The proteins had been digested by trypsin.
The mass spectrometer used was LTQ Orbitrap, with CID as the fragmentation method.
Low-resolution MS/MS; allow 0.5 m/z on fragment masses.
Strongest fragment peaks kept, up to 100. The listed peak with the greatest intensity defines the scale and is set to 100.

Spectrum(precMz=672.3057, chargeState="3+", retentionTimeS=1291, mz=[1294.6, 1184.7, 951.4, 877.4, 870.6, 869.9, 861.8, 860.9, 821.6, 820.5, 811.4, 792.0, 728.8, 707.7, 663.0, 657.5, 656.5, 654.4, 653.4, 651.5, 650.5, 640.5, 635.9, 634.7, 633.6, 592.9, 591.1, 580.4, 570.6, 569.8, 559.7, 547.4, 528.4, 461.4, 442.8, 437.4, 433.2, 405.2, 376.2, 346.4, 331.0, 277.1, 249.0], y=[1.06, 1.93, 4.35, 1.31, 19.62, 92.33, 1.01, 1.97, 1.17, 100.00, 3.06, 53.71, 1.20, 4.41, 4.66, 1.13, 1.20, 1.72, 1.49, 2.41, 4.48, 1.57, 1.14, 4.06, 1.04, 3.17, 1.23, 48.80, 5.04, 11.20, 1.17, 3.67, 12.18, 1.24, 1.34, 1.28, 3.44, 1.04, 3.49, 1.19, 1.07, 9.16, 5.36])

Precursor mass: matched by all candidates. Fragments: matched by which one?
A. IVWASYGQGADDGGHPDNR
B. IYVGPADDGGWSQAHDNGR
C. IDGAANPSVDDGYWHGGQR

(B)
Matches (b and y ions) = 1 for A, 14 for B and 1 for C.

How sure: confident
Annotation:
mz,ion
249.0,a2
277.1,b2
376.2,b3
433.2,b4
528.4,y15^3
547.4,y16^3
580.4,y17^3
592.9,y11^2
634.7,y18^3
650.5,y12^2
707.7,y13^2
792.0,y15^2
811.4,y16-H2O^2
820.5,y16^2
869.9,y17^2
951.4,y18^2